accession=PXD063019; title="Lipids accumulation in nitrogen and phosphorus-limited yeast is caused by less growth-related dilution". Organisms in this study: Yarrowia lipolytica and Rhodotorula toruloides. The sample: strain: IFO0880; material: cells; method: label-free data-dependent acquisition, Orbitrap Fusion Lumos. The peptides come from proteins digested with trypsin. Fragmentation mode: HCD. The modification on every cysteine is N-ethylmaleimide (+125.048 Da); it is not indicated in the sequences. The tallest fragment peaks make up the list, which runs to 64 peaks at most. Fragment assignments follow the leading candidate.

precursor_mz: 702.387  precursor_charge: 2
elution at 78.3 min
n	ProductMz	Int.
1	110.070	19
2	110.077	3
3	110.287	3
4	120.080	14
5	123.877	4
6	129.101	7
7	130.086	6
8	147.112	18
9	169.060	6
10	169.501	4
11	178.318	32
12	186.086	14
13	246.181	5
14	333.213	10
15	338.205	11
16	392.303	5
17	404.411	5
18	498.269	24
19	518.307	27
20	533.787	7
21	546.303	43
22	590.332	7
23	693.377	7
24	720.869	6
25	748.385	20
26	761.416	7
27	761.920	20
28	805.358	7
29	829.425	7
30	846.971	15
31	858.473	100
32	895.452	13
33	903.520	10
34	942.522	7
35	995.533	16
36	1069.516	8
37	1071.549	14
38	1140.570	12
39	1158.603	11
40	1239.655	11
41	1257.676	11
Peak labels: 110.070 [immonium H]; 129.101 [y1-18]; 130.086 [y1-17]; 147.112 [y1]; 246.181 [y2]; 333.213 [y3]; 338.205 [b3]; 498.269 [y8(2+)]; 518.307 [a5]; 533.787 [y9(2+)]; 546.303 [b5]; 590.332 [y10(2+)]; 693.377 [precursor-18(2+)]; 761.416 [y6]; 829.425 [b7]; 858.473 [y7]; 942.522 [b8]; 995.533 [y8]; 1071.549 [b9]; 1140.570 [b10-18]; 1158.603 [b10]; 1239.655 [b11-18]; 1257.676 [b11]
Candidate sequences: {"[-17.0265]-QLLAHPWLESVK": 0.99}
Elemental formula: C67H102N16O17; Monoisotopic mass: 1402.7609 Da; Bonds covered: 10 of 11; Observed mass: 1402.759 Da; Residues whose order the peaks leave open: Q1-L2